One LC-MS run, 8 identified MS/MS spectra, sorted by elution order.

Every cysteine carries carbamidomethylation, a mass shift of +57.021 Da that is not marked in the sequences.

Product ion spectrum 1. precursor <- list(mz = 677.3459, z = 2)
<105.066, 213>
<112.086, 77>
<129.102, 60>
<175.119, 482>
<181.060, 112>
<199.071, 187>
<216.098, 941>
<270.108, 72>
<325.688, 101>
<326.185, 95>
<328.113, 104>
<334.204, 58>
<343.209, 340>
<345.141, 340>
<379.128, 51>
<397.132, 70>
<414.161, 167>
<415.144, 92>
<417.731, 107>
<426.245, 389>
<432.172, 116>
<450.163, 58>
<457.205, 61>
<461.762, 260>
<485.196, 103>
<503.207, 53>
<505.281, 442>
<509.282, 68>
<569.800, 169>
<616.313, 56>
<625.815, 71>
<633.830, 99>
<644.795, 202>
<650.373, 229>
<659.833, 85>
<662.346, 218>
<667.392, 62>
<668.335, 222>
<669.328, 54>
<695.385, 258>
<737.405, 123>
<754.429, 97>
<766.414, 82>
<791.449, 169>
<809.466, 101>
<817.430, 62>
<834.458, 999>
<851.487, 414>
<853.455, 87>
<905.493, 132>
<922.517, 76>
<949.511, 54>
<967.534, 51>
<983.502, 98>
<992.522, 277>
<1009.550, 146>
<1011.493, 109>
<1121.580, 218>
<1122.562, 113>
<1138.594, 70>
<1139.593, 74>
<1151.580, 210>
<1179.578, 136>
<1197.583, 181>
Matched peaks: 175.119 [y1 +R] | 343.209 [y3 +PA] | 667.392 [y6 +PAR] | 334.204 [y6^2+] | 754.429 [y7 +S] | 851.487 [y8 +P] | 426.245 [y8^2+] | 922.517 [y9 +A] | 461.762 [y9^2+] | 1009.550 [y10 +S] | 505.281 [y10^2+] | 1138.594 [y11 +E] | 569.800 [y11^2+] | 633.830 [y12^2+ +Q] | 216.098 [b2 +SQ] | 345.141 [b3 +E] | 432.172 [b4 +S] | 503.207 [b5 +A] | 1011.493 [b10] | 1179.578 [b12 +PA] | 326.185 [y3-17] | 650.373 [y6-17] | 325.688 [y6-17^2+] | 737.405 [y7-17] | 834.458 [y8-17] | 417.731 [y8-17^2+] | 905.493 [y9-17] | 992.522 [y10-17] | 1121.580 [y11-17] | 199.071 [b2-17] | 328.113 [b3-17] | 414.161 [b4-18] | 415.144 [b4-17] | 485.196 [b5-18] | 1151.580 [a12] | 668.335 [precursor-18^2+] | 509.282 [internal PSPAR] | 112.086 [R-17 immonium] | 1139.593 [y11 isotope]
Best hit: SQESAPSPARPAR
Posterior probability: 99%
Other contenders: none

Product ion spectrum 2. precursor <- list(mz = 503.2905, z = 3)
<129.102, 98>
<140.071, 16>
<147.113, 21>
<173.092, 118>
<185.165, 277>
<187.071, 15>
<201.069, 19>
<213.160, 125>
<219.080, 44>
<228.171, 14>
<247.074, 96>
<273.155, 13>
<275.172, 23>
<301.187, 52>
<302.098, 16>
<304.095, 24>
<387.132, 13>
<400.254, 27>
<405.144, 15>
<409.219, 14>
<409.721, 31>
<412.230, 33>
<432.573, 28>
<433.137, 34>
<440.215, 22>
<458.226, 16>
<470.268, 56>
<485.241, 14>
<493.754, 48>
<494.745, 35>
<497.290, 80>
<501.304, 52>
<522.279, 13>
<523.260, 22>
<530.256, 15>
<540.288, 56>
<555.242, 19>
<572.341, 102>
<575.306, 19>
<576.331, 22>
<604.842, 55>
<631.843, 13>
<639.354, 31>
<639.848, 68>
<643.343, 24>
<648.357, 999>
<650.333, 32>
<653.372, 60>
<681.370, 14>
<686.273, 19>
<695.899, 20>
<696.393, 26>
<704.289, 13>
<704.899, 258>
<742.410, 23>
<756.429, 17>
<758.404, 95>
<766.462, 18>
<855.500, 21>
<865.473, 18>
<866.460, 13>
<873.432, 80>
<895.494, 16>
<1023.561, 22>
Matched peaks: 147.113 [y1 +K] | 275.172 [y2 +Q] | 412.230 [y3 +H] | 540.288 [y4 +Q] | 653.372 [y5 +I] | 766.462 [y6 +L] | 895.494 [y7 +E] | 1023.561 [y8 +Q] | 576.331 [y9^2+ +K] | 604.842 [y10^2+ +G] | 648.357 [y11^2+ +S] | 432.573 [y11^3+] | 704.899 [y12^2+ +L] | 470.268 [y12^3+] | 213.160 [b2 +VL] | 742.410 [b7] | 855.500 [b8 +L] | 129.102 [y1-18] | 522.279 [y4-18] | 523.260 [y4-17] | 639.354 [y11-18^2+] | 639.848 [y11-17^2+] | 695.899 [y12-18^2+] | 696.393 [y12-17^2+] | 185.165 [a2] | 497.290 [precursor-18^3+] | 273.155 [internal SGK]
Best hit: VLSGKQELIQHQK
Posterior probability: 99%
Other contenders: none

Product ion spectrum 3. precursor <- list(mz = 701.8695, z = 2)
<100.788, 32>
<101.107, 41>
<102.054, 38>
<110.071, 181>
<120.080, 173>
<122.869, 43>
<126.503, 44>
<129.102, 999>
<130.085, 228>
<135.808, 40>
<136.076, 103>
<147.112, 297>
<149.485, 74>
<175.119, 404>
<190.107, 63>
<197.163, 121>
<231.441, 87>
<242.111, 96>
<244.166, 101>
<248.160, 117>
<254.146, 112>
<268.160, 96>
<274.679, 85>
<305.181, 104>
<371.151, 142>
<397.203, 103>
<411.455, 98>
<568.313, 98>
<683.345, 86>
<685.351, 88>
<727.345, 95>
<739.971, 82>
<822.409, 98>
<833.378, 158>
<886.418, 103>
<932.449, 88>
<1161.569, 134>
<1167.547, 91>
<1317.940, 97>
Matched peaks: 147.112 [y1 +K] | 305.181 [y3 +TG] | 833.378 [y7] | 932.449 [y8 +V] | 1161.569 [y11 +SAA] | 129.102 [y1-18] | 130.085 [y1-17] | 101.107 [a1] | 102.054 [E immonium] | 110.071 [H immonium] | 120.080 [F immonium]
Best hit: KISAAVHFEDTGK
Posterior probability: 90%
Other contenders: none

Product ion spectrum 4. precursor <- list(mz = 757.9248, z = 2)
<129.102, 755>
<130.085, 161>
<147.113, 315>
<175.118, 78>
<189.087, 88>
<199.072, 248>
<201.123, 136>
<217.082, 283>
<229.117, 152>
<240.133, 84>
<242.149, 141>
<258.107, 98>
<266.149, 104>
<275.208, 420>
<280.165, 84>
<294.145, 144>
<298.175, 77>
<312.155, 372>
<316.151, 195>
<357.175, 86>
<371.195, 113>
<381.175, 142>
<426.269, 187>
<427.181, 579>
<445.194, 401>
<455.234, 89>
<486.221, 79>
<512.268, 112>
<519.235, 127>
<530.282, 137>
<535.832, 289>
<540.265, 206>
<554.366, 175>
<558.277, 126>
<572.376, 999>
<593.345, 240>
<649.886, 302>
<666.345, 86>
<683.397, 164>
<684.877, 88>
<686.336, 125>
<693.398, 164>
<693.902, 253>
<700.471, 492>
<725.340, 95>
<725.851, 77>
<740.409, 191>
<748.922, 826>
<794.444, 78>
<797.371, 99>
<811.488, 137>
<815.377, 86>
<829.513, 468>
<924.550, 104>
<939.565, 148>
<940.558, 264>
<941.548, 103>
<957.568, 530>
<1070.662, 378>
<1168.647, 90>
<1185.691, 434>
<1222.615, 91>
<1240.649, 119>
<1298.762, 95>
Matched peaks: 147.113 [y1 +K] | 275.208 [y2 +K] | 572.376 [y5 +PSI] | 700.471 [y6 +K] | 829.513 [y7 +E] | 957.568 [y8 +Q] | 1070.662 [y9 +L] | 535.832 [y9^2+] | 1185.691 [y10 +D] | 593.345 [y10^2+] | 1298.762 [y11 +L] | 649.886 [y11^2+] | 693.398 [y12^2+ +S] | 217.082 [b2 +ES] | 445.194 [b4 +LD] | 558.277 [b5 +L] | 686.336 [b6 +Q] | 815.377 [b7 +E] | 1240.649 [b11] | 684.877 [b12^2+ +K] | 129.102 [y1-18] | 130.085 [y1-17] | 554.366 [y5-18] | 939.565 [y8-18] | 1168.647 [y10-17] | 199.072 [b2-18] | 312.155 [b3-18] | 427.181 [b4-18] | 540.265 [b5-18] | 797.371 [b7-18] | 189.087 [a2] | 530.282 [a5] | 748.922 [precursor-18^2+] | 201.123 [internal SL] | 229.117 [internal LD] | 242.149 [internal LQ] | 258.107 [internal QE] | 280.165 [internal PSI-18] | 298.175 [internal PSI] | 316.151 [internal SLD] | 357.175 [internal DLQ] | 371.195 [internal LQE] | 426.269 [internal KPSI] | 486.221 [internal DLQE] | 693.902 [y12^2+ isotope]
Best hit: ESLDLQEKPSIKK
Posterior probability: 99%
Other contenders: none

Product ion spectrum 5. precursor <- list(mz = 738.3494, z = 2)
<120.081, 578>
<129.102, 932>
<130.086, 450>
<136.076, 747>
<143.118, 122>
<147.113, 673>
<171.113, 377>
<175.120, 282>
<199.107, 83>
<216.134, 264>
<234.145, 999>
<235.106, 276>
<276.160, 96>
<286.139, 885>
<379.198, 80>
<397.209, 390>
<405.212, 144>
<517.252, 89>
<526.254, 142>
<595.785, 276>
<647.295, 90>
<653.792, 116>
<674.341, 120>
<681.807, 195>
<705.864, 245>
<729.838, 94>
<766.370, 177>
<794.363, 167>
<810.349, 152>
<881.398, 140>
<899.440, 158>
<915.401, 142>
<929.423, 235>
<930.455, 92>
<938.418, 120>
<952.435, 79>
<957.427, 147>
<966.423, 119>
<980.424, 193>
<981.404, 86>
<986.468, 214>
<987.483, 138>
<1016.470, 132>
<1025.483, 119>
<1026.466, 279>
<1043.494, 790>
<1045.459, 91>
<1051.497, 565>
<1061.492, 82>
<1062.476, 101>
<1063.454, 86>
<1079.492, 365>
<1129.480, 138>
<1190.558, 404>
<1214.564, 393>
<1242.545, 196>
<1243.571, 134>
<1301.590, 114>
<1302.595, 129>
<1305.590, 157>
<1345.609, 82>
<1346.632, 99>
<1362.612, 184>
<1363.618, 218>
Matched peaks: 147.113 [y1 +K] | 234.145 [y2 +S] | 397.209 [y3 +Y] | 899.440 [y7] | 986.468 [y8 +S] | 1043.494 [y9 +G] | 1190.558 [y10 +F] | 595.785 [y10^2+] | 1305.590 [y11 +D] | 1362.612 [y12 +G] | 681.807 [y12^2+] | 171.113 [b2 +LG] | 286.139 [b3 +D] | 980.424 [b9] | 1079.492 [b10 +V] | 1242.545 [b11 +Y] | 129.102 [y1-18] | 130.086 [y1-17] | 216.134 [y2-18] | 379.198 [y3-18] | 1025.483 [y9-18] | 1026.466 [y9-17] | 1061.492 [b10-18] | 1062.476 [b10-17] | 143.118 [a2] | 952.435 [a9] | 1051.497 [a10] | 1214.564 [a11] | 729.838 [precursor-17^2+] | 120.081 [F immonium] | 136.076 [Y immonium] | 1363.618 [y12 isotope]
Best hit: LGDFGSCRSVYSK
Posterior probability: 99%
Other contenders: none

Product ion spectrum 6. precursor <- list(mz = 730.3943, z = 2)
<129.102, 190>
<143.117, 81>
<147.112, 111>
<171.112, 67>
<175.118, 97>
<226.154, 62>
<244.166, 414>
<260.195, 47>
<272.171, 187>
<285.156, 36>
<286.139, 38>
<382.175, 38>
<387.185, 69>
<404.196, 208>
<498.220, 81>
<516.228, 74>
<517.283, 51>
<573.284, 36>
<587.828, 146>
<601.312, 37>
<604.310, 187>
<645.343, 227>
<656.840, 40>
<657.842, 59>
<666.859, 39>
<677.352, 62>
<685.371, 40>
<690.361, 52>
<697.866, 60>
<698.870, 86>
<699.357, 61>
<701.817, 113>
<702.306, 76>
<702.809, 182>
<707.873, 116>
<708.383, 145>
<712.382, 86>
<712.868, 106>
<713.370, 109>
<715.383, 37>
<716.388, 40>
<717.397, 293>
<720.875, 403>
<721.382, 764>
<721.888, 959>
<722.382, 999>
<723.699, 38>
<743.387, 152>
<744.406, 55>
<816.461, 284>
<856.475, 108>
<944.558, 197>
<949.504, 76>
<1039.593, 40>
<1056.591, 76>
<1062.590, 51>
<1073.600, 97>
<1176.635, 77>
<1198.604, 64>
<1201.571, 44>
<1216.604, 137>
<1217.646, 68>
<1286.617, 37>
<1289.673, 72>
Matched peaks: 147.112 [y1 +K] | 244.166 [y2 +P] | 404.196 [y3 +C] | 517.283 [y4 +I] | 604.310 [y5 +S] | 717.397 [y6 +L] | 816.461 [y7 +V] | 944.558 [y8 +K] | 1073.600 [y9 +E] | 587.828 [y10^2+ +T] | 1289.673 [y11 +D] | 645.343 [y11^2+] | 171.112 [b2 +GI] | 286.139 [b3 +D] | 387.185 [b4 +T] | 516.228 [b5 +E] | 743.387 [b7 +KV] | 856.475 [b8 +L] | 1056.591 [b10 +SI] | 129.102 [y1-18] | 226.154 [y2-18] | 498.220 [b5-18] | 1198.604 [b11-18] | 143.117 [a2] | 721.382 [precursor-18^2+] | 721.888 [precursor-17^2+]
Best hit: GIDTEKVLSICPK
Posterior probability: 99%
Other contenders: none

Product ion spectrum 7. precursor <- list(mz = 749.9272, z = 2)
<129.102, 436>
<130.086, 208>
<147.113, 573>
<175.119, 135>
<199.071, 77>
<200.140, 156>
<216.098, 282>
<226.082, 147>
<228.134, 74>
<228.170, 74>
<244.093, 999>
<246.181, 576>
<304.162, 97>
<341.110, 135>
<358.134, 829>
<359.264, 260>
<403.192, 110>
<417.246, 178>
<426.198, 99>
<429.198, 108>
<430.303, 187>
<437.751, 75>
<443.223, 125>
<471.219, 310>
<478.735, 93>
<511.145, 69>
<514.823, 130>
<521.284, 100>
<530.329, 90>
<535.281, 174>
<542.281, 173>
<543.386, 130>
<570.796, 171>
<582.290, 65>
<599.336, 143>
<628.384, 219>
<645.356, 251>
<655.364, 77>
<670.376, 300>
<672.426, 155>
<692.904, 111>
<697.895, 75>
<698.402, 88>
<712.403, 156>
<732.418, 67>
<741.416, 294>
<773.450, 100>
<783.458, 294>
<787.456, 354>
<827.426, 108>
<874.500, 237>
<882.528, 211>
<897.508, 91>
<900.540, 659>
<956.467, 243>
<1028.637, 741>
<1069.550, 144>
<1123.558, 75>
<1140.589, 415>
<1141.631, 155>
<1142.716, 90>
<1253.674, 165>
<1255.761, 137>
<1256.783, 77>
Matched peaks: 147.113 [y1 +K] | 246.181 [y2 +V] | 359.264 [y3 +L] | 430.303 [y4 +A] | 543.386 [y5 +L] | 672.426 [y6 +E] | 787.456 [y7 +D] | 900.540 [y8 +L] | 1028.637 [y9 +K] | 514.823 [y9^2+] | 1255.761 [y11 +NI] | 628.384 [y11^2+] | 692.904 [y12^2+ +E] | 244.093 [b2 +NE] | 358.134 [b3 +N] | 471.219 [b4 +I] | 712.403 [b6 +KL] | 827.426 [b7 +D] | 956.467 [b8 +E] | 478.735 [b8^2+] | 1069.550 [b9 +L] | 535.281 [b9^2+] | 1140.589 [b10 +A] | 570.796 [b10^2+] | 1253.674 [b11 +L] | 129.102 [y1-18] | 130.086 [y1-17] | 228.170 [y2-18] | 882.528 [y8-18] | 226.082 [b2-18] | 341.110 [b3-17] | 582.290 [b5-17] | 1123.558 [b10-17] | 216.098 [a2] | 443.223 [a4] | 741.416 [precursor-17^2+] | 200.140 [internal NI-28] | 228.134 [internal NI] | 429.198 [internal DELA]
Best hit: NENIKLDELALVK
Posterior probability: 99%
Other contenders: none

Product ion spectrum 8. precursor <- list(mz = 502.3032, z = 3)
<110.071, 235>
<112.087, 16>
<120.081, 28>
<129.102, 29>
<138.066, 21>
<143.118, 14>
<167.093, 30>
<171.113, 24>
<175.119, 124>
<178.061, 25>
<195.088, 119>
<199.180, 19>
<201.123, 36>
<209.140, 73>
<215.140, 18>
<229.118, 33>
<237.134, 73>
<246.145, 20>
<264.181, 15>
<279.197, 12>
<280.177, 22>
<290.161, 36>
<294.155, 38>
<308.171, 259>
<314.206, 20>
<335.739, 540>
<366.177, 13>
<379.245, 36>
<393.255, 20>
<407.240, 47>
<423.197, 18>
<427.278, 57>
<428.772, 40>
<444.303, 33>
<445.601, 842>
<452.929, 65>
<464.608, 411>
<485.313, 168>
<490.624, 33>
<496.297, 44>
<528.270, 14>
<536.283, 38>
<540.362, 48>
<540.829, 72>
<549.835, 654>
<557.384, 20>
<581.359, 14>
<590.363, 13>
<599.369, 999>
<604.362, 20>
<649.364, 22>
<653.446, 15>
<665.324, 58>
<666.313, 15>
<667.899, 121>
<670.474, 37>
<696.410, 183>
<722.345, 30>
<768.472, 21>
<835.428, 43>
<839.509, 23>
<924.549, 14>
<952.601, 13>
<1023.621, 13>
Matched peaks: 175.119 [y1 +R] | 444.303 [y3 +LR] | 557.384 [y4 +L] | 279.197 [y4^2+] | 670.474 [y5 +L] | 335.739 [y5^2+] | 393.255 [y6^2+ +D] | 428.772 [y7^2+ +A] | 485.313 [y8^2+ +L] | 549.835 [y9^2+ +E] | 599.369 [y10^2+ +V] | 667.899 [y11^2+ +H] | 445.601 [y11^3+] | 696.410 [y12^2+ +G] | 464.608 [y12^3+] | 171.113 [b2 +LG] | 308.171 [b3 +H] | 407.240 [b4 +V] | 536.283 [b5 +E] | 649.364 [b6 +L] | 835.428 [b8 +AD] | 427.278 [y3-17] | 540.362 [y4-17] | 653.446 [y5-17] | 768.472 [y6-17] | 839.509 [y7-17] | 952.601 [y8-17] | 540.829 [y9-18^2+] | 590.363 [y10-18^2+] | 290.161 [b3-18] | 143.118 [a2] | 280.177 [a3] | 379.245 [a4] | 496.297 [precursor-18^3+] | 167.093 [internal GH-28] | 195.088 [internal GH] | 201.123 [internal VE-28] | 209.140 [internal HV-28] | 229.118 [internal VE] | 237.134 [internal HV] | 294.155 [internal GHV] | 366.177 [internal HVE] | 423.197 [internal GHVE] | 110.071 [H immonium] | 112.087 [R-17 immonium]
Best hit: LGHVELADLLLRR
Posterior probability: 99%
Other contenders: none

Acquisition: Sample details: run type: standard. Fragmentation by HCD. These are synthetic peptides, not a digest.